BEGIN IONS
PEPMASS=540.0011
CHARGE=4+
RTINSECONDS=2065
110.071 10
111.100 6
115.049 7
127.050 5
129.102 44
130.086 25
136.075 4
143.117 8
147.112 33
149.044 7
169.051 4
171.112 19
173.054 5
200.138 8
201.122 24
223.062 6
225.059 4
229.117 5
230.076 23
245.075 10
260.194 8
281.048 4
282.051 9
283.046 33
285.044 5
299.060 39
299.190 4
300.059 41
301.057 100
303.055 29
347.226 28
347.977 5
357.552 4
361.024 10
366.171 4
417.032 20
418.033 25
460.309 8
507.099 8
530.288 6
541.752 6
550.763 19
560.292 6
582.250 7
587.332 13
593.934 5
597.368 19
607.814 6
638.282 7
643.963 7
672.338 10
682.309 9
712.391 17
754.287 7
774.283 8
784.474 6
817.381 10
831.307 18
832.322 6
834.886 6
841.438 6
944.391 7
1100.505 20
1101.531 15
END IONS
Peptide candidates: {"IGGDEDDKNIGSDEDHLSLK": 0.99}
PTMs: none | Formula: C88H141N25O38 | Intensity explained: 37% | Bonds covered: 11 of 19 | Source protein: T-cell surface glycoprotein CD3 epsilon chain (CD3E, P07766) | Species: Homo sapiens | Neutral mass: 2155.975 Da
Explained peaks: 110.071 (imm(H)), 129.102 (y1-H2O), 130.086 (y1-NH3), 143.117 (a2), 147.112 (y1), 171.112 (b2), 200.138 (a3), 230.076 (GGD internal), 260.194 (y2), 299.190 (y5++), 347.226 (y3), 460.309 (y4), 541.752 (y10-H2O++), 550.763 (y10++), 597.368 (y5), 643.963 (y17+++), 712.391 (y6), 834.886 (y15-NH3++), 841.438 (y7), 944.391 (b9), 1100.505 (y10)

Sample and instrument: The sample analysed here came from Homo sapiens. Which fragmentation method? HCD.